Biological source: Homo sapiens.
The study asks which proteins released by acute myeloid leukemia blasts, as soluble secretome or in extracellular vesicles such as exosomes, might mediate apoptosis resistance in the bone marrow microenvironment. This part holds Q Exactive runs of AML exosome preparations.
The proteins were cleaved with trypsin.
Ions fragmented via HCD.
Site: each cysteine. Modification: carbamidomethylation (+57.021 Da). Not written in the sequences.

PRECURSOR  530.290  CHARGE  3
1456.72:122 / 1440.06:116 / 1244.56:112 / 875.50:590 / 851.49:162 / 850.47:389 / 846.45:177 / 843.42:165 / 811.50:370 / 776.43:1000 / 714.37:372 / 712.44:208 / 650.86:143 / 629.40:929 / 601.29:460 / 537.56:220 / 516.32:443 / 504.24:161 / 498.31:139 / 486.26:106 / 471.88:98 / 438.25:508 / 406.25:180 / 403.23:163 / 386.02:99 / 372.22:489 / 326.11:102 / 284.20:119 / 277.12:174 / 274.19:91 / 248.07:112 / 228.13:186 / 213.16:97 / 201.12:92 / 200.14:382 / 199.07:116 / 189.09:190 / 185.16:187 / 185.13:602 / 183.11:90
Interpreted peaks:
m/z 185.13: internal AL
m/z 185.16: internal LV-CO
m/z 213.16: internal LV
m/z 274.19: y2
m/z 284.20: internal ALV
m/z 403.23: y3
m/z 406.25: y7-CH4SO^2+
m/z 438.25: y7^2+
m/z 516.32: y4
m/z 601.29: b5
m/z 629.40: y5
m/z 712.44: y6-CH4SO
m/z 714.37: b6
m/z 776.43: y6
m/z 811.50: y7-CH4SO
m/z 875.50: y7
Sequences that fit:
1. NVCRALVM[Oxidation]LLEVR (0.90)
Modifications: oxidation on M8; Formula: C67H121N21O19S2; Bond coverage: 7 of 12; Precursor neutral mass: 1587.848 Da; Order not fixed by the main ion series: N1-A5, V12-R13